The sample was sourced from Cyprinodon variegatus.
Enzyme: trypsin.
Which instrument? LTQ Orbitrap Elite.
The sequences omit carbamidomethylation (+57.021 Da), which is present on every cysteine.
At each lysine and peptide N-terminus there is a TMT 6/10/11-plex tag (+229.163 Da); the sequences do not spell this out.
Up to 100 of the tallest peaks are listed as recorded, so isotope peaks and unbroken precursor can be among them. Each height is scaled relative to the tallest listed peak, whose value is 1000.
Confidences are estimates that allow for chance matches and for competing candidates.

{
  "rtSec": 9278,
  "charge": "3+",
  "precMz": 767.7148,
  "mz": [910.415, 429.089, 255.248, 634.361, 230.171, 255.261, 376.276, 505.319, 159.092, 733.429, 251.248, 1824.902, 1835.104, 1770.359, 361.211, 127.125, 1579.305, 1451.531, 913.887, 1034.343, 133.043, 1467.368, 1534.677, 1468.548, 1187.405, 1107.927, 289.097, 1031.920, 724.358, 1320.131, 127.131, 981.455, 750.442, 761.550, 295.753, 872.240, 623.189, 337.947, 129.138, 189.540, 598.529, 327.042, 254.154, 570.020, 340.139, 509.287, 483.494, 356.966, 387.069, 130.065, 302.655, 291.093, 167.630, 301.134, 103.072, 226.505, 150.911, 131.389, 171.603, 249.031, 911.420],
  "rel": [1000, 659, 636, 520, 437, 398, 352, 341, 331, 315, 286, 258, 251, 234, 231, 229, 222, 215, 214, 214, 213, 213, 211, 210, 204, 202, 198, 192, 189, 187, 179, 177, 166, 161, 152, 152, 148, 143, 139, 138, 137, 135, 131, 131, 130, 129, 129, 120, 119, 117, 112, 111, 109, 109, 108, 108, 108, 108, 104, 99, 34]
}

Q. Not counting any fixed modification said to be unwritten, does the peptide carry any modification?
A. No, nothing to report.

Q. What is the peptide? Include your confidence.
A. MFSEADACQLWVEEK
How sure: firm, 99%

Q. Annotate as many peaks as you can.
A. y1 (376.276); y2 (505.319); y3 (634.361); y4 (733.429); b1 (361.211); b4 (724.358); b6 (910.415); b7 (981.455); imm C(cam) (133.043); imm W (159.092); tag ion (230.171); reporter ion (127.125); reporter ion (127.131); reporter ion (129.138); b6 isotope (911.420)

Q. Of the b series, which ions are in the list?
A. b1, b4, b6 and b7.